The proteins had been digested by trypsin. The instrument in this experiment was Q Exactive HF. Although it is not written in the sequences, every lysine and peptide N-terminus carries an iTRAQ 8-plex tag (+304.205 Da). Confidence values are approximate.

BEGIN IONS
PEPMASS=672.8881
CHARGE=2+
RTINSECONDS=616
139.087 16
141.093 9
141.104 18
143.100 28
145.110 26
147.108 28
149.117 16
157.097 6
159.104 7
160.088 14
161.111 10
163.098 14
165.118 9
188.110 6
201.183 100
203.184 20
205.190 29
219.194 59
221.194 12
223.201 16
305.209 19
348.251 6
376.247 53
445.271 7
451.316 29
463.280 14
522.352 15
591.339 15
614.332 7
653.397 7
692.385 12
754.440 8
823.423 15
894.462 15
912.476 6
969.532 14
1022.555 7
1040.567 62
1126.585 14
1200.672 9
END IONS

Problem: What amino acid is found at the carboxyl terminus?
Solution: That is lysine (K).

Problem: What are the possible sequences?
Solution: ASQTMAK
Probability: 99%
Could also be: none in contention

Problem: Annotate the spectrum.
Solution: 376.25 b1; 451.32 y1; 305.21 cleaved tag; 823.42 b5; 591.34 b3; 522.35 y2; 894.46 b6; 463.28 b2; 969.53 y6; 692.39 b4; 754.44 y4; 445.27 b2-H2O; 653.40 y3; 348.25 a1

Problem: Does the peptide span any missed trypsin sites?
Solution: There are none.

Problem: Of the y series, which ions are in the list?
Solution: y1, y2, y3, y4 and y6.